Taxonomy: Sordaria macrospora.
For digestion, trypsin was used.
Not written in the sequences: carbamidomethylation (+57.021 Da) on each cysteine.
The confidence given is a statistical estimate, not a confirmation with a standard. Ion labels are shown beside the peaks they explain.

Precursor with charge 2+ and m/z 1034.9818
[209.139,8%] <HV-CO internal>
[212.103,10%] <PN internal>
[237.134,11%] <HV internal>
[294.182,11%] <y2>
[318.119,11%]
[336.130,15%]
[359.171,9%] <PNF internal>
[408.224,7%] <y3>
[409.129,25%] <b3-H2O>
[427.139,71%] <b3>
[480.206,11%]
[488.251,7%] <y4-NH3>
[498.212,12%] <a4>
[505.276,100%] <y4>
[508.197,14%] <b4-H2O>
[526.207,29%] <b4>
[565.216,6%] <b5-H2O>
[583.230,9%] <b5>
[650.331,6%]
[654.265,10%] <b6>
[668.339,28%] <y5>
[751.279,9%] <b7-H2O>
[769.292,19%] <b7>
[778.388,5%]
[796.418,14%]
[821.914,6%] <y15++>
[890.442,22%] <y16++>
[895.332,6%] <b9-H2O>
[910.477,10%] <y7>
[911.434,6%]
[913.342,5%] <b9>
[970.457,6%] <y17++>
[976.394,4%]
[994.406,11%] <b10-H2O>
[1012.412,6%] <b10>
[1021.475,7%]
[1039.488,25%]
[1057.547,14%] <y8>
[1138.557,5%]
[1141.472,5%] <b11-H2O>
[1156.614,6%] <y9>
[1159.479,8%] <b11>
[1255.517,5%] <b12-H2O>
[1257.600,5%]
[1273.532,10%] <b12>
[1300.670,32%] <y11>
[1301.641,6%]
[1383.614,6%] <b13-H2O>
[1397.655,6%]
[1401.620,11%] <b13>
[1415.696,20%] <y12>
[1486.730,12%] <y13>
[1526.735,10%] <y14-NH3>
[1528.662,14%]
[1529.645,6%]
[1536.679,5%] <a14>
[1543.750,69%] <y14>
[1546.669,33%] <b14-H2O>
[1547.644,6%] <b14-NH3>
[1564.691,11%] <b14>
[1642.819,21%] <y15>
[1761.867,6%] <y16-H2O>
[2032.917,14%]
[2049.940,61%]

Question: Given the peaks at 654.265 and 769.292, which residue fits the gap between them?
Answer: Delta = 115.027; match: aspartate (D) (residue mass 115.027).

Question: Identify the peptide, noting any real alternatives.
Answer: ECHVGADGSVFNKYPNFK
Reliability: 99%
Not ruled out: none in contention